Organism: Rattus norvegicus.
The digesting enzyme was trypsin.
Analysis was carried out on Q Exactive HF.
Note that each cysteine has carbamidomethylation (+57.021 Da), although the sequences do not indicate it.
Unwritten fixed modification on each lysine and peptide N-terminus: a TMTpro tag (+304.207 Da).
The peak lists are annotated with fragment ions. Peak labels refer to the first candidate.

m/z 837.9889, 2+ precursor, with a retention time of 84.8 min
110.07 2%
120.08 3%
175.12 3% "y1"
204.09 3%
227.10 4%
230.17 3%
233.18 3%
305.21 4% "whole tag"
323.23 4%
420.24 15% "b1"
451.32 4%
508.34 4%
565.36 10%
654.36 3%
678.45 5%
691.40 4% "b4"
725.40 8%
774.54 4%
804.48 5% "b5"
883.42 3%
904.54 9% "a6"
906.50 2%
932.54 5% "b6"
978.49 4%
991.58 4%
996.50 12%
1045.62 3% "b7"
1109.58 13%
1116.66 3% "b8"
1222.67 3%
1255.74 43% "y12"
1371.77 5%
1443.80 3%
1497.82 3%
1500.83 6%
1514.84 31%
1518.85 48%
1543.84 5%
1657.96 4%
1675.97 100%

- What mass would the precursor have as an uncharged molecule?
  Result 1673.963 Da; calc: (m/z − 1.00728) × 2.

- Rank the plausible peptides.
  N(+0.98)GTILQLAISPSR
Reliability: secure, 99%